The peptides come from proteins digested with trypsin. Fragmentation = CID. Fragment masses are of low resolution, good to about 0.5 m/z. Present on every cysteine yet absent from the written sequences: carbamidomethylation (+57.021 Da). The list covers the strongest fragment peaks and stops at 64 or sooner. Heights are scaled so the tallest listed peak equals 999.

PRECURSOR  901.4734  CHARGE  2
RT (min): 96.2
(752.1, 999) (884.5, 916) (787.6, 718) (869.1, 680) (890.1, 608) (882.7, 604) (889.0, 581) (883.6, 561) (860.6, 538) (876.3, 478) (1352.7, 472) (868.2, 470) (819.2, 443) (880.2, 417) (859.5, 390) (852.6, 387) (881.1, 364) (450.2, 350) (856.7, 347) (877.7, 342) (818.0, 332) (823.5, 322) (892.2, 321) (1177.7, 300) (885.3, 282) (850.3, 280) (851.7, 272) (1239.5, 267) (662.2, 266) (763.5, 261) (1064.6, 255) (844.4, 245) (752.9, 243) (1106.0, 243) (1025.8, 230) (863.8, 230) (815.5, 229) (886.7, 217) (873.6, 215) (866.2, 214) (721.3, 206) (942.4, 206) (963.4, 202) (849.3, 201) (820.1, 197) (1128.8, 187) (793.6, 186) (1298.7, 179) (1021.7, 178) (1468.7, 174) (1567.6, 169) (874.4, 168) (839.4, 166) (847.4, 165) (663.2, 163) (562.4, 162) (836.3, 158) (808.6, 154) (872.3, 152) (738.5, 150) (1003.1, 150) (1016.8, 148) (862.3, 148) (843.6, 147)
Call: DIAPDILTSITLVHMY - almost certain
PTMs: none
Elemental formula: C82H132N18O25S
Calculated monoisotopic mass: 1800.9332 Da
Explained intensity: 26%
Neutral mass: 1800.932 Da
Termini: one end was not made by the enzyme
Annotation:
450.2: y3
662.2: y5
738.5: b7
752.1: y13^2
763.5: y6
787.6: y14^2
839.4: b8
876.3: y7
892.2: precursor-H2O^2
963.4: y8
1021.7: b10-H2O
1064.6: y9
1177.7: y10
1352.7: b13